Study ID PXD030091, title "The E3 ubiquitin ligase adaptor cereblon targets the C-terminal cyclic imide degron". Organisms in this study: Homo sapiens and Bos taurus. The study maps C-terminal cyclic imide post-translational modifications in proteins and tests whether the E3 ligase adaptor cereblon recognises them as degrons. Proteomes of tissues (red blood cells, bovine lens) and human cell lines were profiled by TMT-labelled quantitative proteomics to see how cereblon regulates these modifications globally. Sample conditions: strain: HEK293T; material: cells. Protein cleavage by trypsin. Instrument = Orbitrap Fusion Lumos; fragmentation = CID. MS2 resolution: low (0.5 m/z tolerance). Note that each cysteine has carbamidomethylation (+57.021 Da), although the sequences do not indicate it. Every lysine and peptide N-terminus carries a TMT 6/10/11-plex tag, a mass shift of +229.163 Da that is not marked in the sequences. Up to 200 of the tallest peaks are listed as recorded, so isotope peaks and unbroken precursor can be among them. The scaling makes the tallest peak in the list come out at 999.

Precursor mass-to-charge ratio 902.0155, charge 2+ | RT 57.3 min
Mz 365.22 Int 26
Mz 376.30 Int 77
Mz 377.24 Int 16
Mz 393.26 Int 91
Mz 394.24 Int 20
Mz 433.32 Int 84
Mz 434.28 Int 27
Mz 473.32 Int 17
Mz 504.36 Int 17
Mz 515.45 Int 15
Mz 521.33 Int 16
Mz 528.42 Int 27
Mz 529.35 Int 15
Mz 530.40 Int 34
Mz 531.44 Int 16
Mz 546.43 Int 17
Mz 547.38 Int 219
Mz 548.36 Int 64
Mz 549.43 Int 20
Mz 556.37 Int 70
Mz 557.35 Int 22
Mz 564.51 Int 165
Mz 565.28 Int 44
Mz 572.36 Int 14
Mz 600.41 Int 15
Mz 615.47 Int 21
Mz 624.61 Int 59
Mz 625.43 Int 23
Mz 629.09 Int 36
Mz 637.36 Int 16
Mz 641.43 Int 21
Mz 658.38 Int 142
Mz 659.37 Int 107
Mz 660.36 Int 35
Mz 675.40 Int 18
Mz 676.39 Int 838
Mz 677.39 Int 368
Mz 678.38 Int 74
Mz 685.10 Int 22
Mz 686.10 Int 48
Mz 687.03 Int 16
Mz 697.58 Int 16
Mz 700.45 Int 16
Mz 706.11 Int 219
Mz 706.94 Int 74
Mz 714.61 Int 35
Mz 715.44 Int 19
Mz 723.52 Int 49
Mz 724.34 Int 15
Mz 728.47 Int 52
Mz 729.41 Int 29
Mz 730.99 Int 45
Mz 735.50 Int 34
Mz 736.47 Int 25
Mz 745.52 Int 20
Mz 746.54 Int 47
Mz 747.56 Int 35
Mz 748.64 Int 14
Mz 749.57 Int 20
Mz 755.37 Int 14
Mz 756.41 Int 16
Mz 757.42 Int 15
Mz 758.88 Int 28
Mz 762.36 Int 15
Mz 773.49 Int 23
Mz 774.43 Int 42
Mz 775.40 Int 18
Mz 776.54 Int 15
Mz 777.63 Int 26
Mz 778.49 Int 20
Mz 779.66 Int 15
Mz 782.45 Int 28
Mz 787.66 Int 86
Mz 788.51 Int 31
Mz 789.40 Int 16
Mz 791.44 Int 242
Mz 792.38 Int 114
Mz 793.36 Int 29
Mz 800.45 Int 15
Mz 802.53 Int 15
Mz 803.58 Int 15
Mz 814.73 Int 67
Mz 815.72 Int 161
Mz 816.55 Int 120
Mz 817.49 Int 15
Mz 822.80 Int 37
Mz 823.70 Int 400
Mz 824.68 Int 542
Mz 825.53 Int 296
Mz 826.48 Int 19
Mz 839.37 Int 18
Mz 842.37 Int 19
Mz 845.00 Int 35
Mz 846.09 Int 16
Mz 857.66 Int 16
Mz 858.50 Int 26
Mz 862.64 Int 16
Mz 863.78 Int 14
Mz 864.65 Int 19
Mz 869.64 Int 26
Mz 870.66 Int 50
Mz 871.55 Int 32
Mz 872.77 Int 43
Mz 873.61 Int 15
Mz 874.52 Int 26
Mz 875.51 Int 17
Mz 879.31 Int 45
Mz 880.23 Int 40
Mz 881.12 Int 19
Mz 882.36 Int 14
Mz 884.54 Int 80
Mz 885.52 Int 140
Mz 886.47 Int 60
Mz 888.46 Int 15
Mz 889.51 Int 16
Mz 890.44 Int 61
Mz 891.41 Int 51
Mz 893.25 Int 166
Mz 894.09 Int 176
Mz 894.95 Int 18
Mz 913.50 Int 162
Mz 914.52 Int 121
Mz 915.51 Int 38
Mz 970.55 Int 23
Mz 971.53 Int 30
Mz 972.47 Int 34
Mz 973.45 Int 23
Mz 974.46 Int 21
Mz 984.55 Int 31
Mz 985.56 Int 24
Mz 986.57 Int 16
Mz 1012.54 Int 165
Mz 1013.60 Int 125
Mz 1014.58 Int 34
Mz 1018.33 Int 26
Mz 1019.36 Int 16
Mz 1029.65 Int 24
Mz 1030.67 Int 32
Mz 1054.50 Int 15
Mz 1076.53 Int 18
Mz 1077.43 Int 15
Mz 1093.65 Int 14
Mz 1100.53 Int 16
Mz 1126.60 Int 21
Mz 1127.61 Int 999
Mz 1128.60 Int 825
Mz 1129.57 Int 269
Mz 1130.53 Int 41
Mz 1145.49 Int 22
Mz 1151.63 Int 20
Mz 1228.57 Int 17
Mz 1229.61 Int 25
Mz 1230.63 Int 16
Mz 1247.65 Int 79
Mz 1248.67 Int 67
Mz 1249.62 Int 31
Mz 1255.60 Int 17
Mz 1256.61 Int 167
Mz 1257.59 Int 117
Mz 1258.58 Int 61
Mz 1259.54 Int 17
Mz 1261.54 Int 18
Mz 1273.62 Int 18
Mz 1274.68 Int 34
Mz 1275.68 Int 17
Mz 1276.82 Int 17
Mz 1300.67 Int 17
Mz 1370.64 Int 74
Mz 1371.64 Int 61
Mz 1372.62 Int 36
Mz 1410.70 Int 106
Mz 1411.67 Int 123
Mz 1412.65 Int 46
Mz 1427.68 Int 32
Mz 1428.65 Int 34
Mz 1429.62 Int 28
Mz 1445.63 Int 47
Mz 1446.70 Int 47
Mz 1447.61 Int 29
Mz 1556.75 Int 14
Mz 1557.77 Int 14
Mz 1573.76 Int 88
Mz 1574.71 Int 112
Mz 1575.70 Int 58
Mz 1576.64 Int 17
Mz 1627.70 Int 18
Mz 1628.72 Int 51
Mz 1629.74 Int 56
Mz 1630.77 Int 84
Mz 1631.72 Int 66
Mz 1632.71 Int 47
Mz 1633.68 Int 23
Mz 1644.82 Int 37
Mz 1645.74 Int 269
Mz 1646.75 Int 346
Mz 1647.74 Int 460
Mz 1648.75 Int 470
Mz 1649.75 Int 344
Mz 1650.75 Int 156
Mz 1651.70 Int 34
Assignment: YYKVDENGK [0.99]
PTMs: only the fixed ones
Formula: C74[13C]12H134N15[15N]3O23
Precursor mass error: -1.0 ppm
Explained intensity: 42%
Backbone bonds with an ion: 8 of 8
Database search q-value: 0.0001
Order not shown by the fragments: none
Peaks accounted for:
b5	1127.61
y4	676.39
b5 isotope	1128.60
y4 isotope	677.39
y5	791.44
y3	547.38
y8^2	706.11
b6	1256.61
prec-H2O^2	893.25
b5^2	564.51
b4	1012.54
b3	913.50
y4-H2O	658.38
a3	885.52
b4 isotope	1013.60
b3 isotope	914.52
b6 isotope	1257.59
y5 isotope	792.38
y8 or b8-NH3	1410.70
b1	393.26
y2	433.32
y7	1247.65
y1	376.30
b7	1370.64
b2	556.37
y7 isotope	1248.67
y3 isotope	548.36
b7 isotope	1371.64
y6	890.44
b8 isotope	1428.65
b8	1427.68
a4	984.55
y2 isotope	434.28
a1	365.22
b2 isotope	557.35
b1 isotope	394.24
y1 isotope	377.24